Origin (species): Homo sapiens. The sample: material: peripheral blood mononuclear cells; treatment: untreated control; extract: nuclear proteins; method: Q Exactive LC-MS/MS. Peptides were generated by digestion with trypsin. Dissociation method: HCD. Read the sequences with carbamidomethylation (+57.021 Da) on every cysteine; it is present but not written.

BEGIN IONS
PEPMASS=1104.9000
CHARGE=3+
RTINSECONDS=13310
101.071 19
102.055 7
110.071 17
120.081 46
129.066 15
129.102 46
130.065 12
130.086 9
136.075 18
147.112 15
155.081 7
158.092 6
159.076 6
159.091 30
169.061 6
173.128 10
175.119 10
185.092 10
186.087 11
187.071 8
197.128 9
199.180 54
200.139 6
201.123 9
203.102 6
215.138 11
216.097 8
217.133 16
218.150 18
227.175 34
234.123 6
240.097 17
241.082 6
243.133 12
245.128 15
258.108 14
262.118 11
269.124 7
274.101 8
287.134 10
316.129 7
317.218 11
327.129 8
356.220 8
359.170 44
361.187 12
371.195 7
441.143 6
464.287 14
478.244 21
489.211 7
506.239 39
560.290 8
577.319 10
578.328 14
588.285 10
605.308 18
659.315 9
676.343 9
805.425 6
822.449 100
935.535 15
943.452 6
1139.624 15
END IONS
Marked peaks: 147.11 y1 | 218.15 y2 | 317.22 y3 | 464.29 y4 | 578.33 y5 | 822.45 y7 | 935.54 y8 | 1139.62 y10 | 227.18 b2 | 356.22 b3 | 943.45 b8 | 129.10 y1-H2O | 130.09 y1-NH3 | 200.14 y2-H2O | 201.12 y2-NH3 | 805.43 y7-NH3 | 199.18 a2 | 158.09 internal GQ-CO | 159.08 internal TG | 169.06 internal GE-H2O | 185.09 internal TT-H2O | 186.09 internal GQ | 187.07 internal GE | 197.13 internal LT-H2O | 203.10 internal TT | 215.14 internal LT | 216.10 internal QS | 217.13 internal PF-CO | 234.12 internal FN-CO | 240.10 internal EQ-H2O | 243.13 internal LE | 245.13 internal PF | 258.11 internal EQ | 262.12 internal FN | 269.12 internal AQS-H2O | 274.10 internal SGE | 287.13 internal AQS | 316.13 internal EW | 359.17 internal PFN | 361.19 internal NFV | 371.20 internal LEQ | 506.24 internal PFNF | 605.31 internal PFNFV | 676.34 internal PFNFVA | 101.07 Q immonium | 102.06 E immonium | 120.08 F immonium | 159.09 W immonium
Proposed sequence: ILEQSGEWWKAQSLTTGQEGFIPFNFVAK with an M+1 precursor
Conf.: 90%
Chemical formula: C155H227N37O44
Theoretical neutral mass: 3310.6663 Da
Bonds covered: 11 of 28
From protein: Tyrosine-protein kinase Lck (LCK, P06239)
Species: Homo sapiens
Observed mass: 3311.678 Da (M+1 peak)
Order taken from the database: Q4-W8, W9-E19, G20-F21, P23-F24